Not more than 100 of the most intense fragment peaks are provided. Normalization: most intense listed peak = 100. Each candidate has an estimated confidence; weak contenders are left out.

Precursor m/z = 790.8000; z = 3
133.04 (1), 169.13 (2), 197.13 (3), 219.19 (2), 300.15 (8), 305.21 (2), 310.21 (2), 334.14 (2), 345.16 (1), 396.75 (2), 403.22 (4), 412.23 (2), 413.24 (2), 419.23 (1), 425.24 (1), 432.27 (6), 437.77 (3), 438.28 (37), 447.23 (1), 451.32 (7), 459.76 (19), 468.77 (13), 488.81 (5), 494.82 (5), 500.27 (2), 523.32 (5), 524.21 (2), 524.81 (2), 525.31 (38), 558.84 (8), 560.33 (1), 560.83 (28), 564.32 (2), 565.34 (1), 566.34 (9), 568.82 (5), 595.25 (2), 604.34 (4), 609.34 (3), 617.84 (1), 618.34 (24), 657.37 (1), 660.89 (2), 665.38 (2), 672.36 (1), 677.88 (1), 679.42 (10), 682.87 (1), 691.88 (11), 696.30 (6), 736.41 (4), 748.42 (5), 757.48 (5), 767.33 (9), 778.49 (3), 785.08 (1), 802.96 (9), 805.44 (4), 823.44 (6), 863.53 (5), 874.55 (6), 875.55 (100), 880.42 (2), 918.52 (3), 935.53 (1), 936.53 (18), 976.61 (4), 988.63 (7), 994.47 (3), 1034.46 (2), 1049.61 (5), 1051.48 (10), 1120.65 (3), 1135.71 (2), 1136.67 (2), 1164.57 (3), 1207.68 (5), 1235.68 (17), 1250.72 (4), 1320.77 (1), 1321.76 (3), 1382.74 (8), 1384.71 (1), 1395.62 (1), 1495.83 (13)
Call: [iTRAQ8plex]-STATASILADFLPVLDK[iTRAQ8plex]
Estimated confidence: near certain, 99%
Modified residues: an iTRAQ 8-plex tag on the N-terminus and an iTRAQ 8-plex tag on K17
Calculated mass: 2369.3667 Da
Precursor error: +4.8 ppm
Protein match: GrpE protein homolog (PTTT1_LOCUS30162, A0A8J9S7T3)
Position in protein: 8-24
Protein's organism: Phaeodactylum tricornutum
Precursor neutral mass: 2369.378 Da
Order taken from the database: S1-A3
Assigned peaks: 169.13 is internal PV-CO | 197.13 is internal PV | 300.15 is internal LAD | 305.21 is tag ion | 310.21 is internal LPV | 334.14 is internal ADF | 413.24 is internal ILAD | 425.24 is internal PVLD | 438.28 is y5 2+ | 447.23 is internal LADF | 451.32 is y1 | 494.82 is y6 2+ | 564.32 is b3 | 566.34 is y2 | 665.38 is b4 | 679.42 is y3 | 736.41 is b5 | 778.49 is y4 | 805.44 is b6-H2O | 823.44 is b6 | 875.55 is y5 | 918.52 is b7-H2O | 936.53 is b7 | 988.63 is y6 | 1049.61 is b8 | 1120.65 is b9 | 1135.71 is y7 | 1207.68 is a10 | 1235.68 is b10 | 1250.72 is y8 | 1321.76 is y9 | 1382.74 is b11 | 1495.83 is b12

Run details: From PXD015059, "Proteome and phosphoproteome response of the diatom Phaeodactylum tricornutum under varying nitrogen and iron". Organism(s): Phaeodactylum tricornutum. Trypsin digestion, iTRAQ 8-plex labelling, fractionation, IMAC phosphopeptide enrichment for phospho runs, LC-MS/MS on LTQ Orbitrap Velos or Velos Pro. Recorded for this sample: material: cells. Proteolysis: trypsin. Acquisition was done on LTQ Orbitrap Velos.